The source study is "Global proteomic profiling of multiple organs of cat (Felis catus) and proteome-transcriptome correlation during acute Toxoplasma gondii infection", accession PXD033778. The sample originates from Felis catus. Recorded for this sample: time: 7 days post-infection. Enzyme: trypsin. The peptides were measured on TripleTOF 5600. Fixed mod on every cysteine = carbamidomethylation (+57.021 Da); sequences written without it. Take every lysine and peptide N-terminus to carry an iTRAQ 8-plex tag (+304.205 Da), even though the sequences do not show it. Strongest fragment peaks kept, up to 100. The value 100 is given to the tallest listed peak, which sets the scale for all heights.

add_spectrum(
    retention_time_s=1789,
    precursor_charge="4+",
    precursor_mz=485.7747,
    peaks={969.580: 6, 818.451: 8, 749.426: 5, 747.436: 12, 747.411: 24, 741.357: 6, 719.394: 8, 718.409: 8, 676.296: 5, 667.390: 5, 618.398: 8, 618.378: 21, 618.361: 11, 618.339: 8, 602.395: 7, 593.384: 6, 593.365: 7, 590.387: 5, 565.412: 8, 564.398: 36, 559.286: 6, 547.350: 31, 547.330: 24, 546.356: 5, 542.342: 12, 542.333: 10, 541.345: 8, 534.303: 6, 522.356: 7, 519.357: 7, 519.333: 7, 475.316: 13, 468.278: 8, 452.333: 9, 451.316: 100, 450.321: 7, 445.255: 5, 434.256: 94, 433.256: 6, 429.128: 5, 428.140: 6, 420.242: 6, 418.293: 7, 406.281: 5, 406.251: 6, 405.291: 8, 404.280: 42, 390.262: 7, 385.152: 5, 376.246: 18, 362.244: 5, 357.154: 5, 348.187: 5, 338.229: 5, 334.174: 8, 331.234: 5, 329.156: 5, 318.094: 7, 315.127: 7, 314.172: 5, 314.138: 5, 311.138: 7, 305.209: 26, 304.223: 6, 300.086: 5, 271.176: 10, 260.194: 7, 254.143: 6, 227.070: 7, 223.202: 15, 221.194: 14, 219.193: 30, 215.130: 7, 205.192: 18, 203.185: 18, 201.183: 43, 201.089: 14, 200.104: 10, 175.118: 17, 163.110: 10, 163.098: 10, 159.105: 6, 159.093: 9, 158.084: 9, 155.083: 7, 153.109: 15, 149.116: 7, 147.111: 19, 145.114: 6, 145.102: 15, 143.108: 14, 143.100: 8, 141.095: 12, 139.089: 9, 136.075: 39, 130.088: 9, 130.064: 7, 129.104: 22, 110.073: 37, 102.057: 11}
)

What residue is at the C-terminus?
The residue is lysine (K).

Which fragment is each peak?
451.316 is y1 +K; 564.398 is y2 +L; 434.256 is b1 +E; 547.330 is b2 +L; 618.378 is b3 +A; 747.411 is b4 +E; 818.451 is b5 +A; 406.251 is a1; 519.333 is a2; 590.387 is a3; 315.127 is int(AQD); 318.094 is int(DDS); 305.209 is intact tag

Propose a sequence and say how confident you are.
{"ELAEAQDDSILK": 0.99}

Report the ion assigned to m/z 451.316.
The ion y1 accounts for m/z 451.316: the last residue (K), charge 1+.

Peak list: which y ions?
y1 and y2.